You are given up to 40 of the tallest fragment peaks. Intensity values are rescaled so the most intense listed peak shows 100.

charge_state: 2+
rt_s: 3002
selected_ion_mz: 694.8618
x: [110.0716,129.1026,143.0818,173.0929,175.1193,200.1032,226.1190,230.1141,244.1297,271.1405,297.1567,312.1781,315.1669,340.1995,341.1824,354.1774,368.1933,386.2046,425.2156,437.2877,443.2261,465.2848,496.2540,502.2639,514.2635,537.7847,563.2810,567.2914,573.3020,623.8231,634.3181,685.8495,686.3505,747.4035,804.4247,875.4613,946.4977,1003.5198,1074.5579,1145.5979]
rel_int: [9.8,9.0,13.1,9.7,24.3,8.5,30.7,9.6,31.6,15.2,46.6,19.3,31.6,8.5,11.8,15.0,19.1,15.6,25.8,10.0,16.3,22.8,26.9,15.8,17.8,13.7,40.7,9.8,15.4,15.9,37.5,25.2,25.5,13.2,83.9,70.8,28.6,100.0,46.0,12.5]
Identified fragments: 175.1193 y1; 312.1781 y2; 563.2810 y5; 634.3181 y6; 747.4035 y7; 804.4247 y8; 875.4613 y9; 946.4977 y10; 1003.5198 y11; 502.2639 y11^2; 1074.5579 y12; 537.7847 y12^2; 1145.5979 y13; 573.3020 y13^2; 623.8231 y14^2; 143.0818 b2; 244.1297 b3; 315.1669 b4; 386.2046 b5; 443.2261 b6; 514.2635 b7; 226.1190 b3-18; 297.1567 b4-18; 368.1933 b5-18; 425.2156 b6-18; 496.2540 b7-18; 567.2914 b8-18; 686.3505 parent-17^2; 173.0929 int AT; 200.1032 int AAG; 271.1405 int AAGA; 110.0716 immonium H
Putative IDs:
- AATAAGAAGLAGGHHR 99%
Precursor error: +1.5 ppm
Intensity explained: 89%
Bond coverage: 12 of 15
Residues whose order the peaks leave open: G12-H14

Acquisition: The sample analysed here came from Mus musculus. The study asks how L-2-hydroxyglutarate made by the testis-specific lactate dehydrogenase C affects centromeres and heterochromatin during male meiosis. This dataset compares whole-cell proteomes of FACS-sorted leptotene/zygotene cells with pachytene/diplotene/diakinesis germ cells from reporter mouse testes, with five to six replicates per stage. Digestion was done with trypsin. Instrument and fragmentation method: Q Exactive Plus, HCD.